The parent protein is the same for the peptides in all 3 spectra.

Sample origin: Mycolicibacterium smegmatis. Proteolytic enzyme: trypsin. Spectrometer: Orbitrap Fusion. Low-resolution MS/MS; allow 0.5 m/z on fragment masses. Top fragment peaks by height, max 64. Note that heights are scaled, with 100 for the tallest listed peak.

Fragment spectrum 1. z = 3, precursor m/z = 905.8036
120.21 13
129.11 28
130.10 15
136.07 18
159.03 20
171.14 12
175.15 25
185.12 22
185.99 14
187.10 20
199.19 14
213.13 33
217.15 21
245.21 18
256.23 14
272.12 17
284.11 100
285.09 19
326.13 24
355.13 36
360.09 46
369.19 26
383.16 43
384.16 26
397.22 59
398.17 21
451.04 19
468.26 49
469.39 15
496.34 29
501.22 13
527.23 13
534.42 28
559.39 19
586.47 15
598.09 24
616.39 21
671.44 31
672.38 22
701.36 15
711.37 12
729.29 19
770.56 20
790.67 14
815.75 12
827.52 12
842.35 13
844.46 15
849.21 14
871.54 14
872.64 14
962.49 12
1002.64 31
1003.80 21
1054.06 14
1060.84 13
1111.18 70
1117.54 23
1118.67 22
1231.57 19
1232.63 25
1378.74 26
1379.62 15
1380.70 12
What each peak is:
175.15: y1 +R
534.42: y4 +FVL
671.44: y5 +H
770.56: y6 +V
871.54: y7 +T
1002.64: y8 +M
1117.54: y9 +D
559.39: y9 2+
1231.57: y10 +N
616.39: y10 2+
1378.74: y11 +F
326.13: b3 +LPD
397.22: b4 +A
496.34: b5 +V
468.26: a5
369.19: y3-H2O or a4
120.21: Imm-F
398.17: b4 isotope
1003.80: y8 isotope
1379.62: y11 isotope
Match: LPDAVPFDAGAGILFNDMTVHFVLR 0.99

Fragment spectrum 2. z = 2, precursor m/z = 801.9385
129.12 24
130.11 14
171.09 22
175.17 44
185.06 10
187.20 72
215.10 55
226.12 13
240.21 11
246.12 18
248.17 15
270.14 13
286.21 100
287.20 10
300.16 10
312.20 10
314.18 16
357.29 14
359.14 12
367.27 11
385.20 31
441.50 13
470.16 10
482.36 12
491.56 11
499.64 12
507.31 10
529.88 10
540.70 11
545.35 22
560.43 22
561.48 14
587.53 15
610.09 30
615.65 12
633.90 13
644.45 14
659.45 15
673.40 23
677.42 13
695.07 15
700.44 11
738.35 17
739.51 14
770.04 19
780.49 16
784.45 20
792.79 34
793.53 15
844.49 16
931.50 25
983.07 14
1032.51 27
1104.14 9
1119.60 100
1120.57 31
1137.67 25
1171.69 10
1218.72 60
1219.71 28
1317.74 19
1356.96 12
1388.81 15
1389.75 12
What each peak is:
175.17: y1 +R
246.12: y2 +A
359.14: y3 +I
545.35: y5 +GE
673.40: y6 +K
931.50: y8 +EE
1032.51: y9 +T
1119.60: y10 +S
560.43: y10 2+
1218.72: y11 +V
610.09: y11 2+
1317.74: y12 +V
659.45: y12 2+
1388.81: y13 +A
695.07: y13 2+
215.10: b2 +TI
286.21: b3 +A
385.20: b4 +V
529.88: b10 2+
367.27: b4-H2O
187.20: a2
357.29: a4
644.45: a7
792.79: precursor-H2O 2+
1120.57: y10 isotope
1219.71: y11 isotope
1389.75: y13 isotope
Match: TIAVVSTEEKGEIAR 0.99

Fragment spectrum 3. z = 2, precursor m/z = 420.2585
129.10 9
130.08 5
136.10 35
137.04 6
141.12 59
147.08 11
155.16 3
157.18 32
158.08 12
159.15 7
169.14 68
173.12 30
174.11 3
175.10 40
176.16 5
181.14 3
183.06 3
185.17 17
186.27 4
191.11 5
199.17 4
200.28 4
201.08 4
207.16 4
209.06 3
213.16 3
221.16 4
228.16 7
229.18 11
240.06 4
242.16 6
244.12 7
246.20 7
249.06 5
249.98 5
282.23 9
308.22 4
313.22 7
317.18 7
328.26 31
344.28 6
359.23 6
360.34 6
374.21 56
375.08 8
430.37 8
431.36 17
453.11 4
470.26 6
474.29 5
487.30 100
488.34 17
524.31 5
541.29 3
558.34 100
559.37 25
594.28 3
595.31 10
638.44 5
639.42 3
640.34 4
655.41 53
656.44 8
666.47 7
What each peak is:
175.10: y1 +R
246.20: y2 +A
317.18: y3 +A
374.21: y4 +G
487.30: y5 +L
558.34: y6 +A
655.41: y7 +P
328.26: y7 2+
185.17: b2 +LA
282.23: b3 +P
594.28: b7
228.16: y2-H2O
229.18: y2-NH3
470.26: y5-NH3
541.29: y6-NH3
157.18: a2
375.08: y4 isotope
488.34: y5 isotope
559.37: y6 isotope
656.44: y7 isotope
Match: LAPALGAAR 0.99

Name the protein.
NADPH quinone oxidoreductase FadB4 (fadB4, I7FI49).

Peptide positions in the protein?
LPDAVPFDAGAGILFNDMTVHFVLR (107-131), LAPALGAAR (158-166), TIAVVSTEEKGEIAR (167-181).

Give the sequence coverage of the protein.
Together they cover 49 out of 323 residues (15%).